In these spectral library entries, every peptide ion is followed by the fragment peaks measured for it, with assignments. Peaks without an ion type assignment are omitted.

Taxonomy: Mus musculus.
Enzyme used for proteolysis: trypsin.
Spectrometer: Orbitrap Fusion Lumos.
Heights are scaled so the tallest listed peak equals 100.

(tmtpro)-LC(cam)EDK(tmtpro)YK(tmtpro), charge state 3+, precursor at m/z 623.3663
m=136.077 i=18 = imm. Y
m=305.216 i=89 = cleaved tag
m=390.307 i=34 = a1
m=405.111 i=19 = int. C(cam)ED
m=418.300 i=61 = b1
m=451.321 i=100 = y1
m=523.851 i=30 = y3++
m=578.334 i=24 = b2
m=614.388 i=53 = y2
m=707.374 i=27 = b3
m=725.907 i=17 = y6++
m=822.399 i=70 = b4
How sure: confident, 99%

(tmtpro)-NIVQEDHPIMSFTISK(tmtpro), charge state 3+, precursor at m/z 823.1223
m=101.072 i=10 = imm. Q
m=110.072 i=100 = imm. H
m=120.082 i=7 = imm. F
m=183.150 i=28 = int. PI-CO
m=211.145 i=13 = int. PI
m=235.119 i=6 = int. HP
m=305.216 i=8 = cleaved tag
m=419.261 i=25 = b1
m=451.324 i=21 = y1
m=504.351 i=10 = a2
m=532.344 i=38 = b2
m=538.355 i=42 = y2
m=570.804 i=25 = b7++
m=619.334 i=12 = b8++
m=631.412 i=39 = b3
m=651.436 i=15 = y3
m=675.869 i=5 = b9++
m=752.485 i=19 = y4
m=759.466 i=12 = b4
m=775.909 i=8 = b11-H2O++
m=776.405 i=9 = b11-NH3++
m=888.511 i=15 = b5
m=899.563 i=7 = y5
m=1003.542 i=60 = b6
How sure: confident, 99%

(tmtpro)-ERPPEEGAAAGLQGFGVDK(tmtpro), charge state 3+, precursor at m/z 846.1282
m=305.216 i=31 = cleaved tag
m=451.324 i=95 = y1
m=566.350 i=55 = y2
m=585.813 i=29 = b8++
m=621.333 i=38 = b9++
m=656.853 i=56 = b10++
m=685.362 i=100 = b11++
m=722.441 i=61 = y4
m=741.908 i=26 = b12++
m=742.408 i=34 = b12++ M+1
m=805.932 i=34 = b13++
m=926.535 i=30 = y6
m=1369.701 i=35 = b11
m=1454.805 i=45 = a12
m=1482.825 i=37 = b12
How sure: confident, 99%

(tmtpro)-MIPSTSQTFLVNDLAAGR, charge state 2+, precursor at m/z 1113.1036
m=120.081 i=6 = imm. F
m=158.094 i=4 = y1-NH3
m=175.120 i=9 = y1
m=232.144 i=3 = y2
m=286.148 i=3 = y3-NH3
m=303.179 i=5 = y3
m=305.215 i=17 = cleaved tag
m=374.217 i=5 = y4
m=408.261 i=23 = a1
m=436.258 i=100 = b1
m=487.300 i=49 = y5
m=501.234 i=4 = int. PSTSQ
m=521.345 i=13 = a2
m=549.342 i=36 = b2
m=585.298 i=3 = y6-NH3
m=602.329 i=5 = y6
m=699.352 i=3 = y7-NH3
m=716.371 i=6 = y7
m=733.429 i=3 = b4
m=815.436 i=5 = y8
m=928.532 i=5 = y9
m=1075.590 i=8 = y10
m=1176.651 i=9 = y11
m=1304.702 i=3 = y12
m=1391.739 i=6 = y13
m=1676.875 i=29 = y16
m=1789.973 i=3 = y17
How sure: confident, 99%